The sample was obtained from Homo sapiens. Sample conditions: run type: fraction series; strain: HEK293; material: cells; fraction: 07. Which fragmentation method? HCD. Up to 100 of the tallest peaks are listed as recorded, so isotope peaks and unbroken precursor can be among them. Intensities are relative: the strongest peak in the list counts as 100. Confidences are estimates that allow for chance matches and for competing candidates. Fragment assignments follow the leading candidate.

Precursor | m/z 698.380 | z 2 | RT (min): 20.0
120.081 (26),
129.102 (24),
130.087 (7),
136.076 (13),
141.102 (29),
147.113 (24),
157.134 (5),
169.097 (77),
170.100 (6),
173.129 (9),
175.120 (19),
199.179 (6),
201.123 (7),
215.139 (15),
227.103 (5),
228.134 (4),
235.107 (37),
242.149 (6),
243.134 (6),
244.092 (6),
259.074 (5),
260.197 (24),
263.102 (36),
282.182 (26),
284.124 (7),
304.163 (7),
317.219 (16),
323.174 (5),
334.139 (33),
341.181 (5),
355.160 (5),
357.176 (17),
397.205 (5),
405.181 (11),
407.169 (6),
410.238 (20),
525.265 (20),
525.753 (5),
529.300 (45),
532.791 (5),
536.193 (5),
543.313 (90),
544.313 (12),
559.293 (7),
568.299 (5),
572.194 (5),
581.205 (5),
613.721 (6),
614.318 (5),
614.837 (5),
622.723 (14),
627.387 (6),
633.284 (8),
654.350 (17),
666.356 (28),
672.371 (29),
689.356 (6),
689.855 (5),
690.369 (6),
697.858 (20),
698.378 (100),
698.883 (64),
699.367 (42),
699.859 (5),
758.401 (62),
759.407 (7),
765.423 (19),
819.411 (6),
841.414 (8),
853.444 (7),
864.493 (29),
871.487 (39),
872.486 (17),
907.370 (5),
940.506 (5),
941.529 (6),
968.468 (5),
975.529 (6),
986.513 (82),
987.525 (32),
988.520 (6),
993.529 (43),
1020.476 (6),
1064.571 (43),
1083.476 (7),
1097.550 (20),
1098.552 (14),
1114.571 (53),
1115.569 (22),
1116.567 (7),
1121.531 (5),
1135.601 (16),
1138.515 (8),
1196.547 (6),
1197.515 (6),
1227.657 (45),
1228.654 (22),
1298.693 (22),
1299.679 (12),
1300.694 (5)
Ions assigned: y(1) = 147.113, y(2) = 260.197, y(3) = 317.219, y(5) = 543.313, y(7) = 758.401, y(8) = 871.487, y(9) = 986.513, y(10) = 1114.571, y(11) = 1227.657, y(12) = 1298.693, b(2) = 169.097, b(3) = 282.182, b(4) = 410.238, b(5) = 525.265, b(8) = 853.444, y(1)-18 = 129.102, y(1)-17 = 130.087, y(6)-17 = 654.350, y(10)-17 = 1097.550, a(2) = 141.102, precursor^2 = 698.378, int LS-28 = 173.129, int LS = 201.123, int PE = 227.103, int LQ = 242.149, int QD = 244.092, int PEG = 284.124, int QPE = 355.160, int LQD = 357.176, int PEGL = 397.205, b(2) iso1 = 170.100, y(5) iso1 = 544.313, precursor^2 iso1 = 698.883, y(7) iso1 = 759.407, y(8) iso1 = 872.486, y(10)-17 iso1 = 1098.552, y(10) iso1 = 1115.569, y(10) iso2 = 1116.567, y(11) iso1 = 1228.654
Call: PALQDLSQPEGLK - 0.99
Modified residues: none
Monoisotopic mass: 1394.7405 Da
Intensity explained: 57%
Protein match: Methionine synthase (MTR, Q99707)
Species: Homo sapiens
Order not fixed by the main ion series: S7-Q8, P9-E10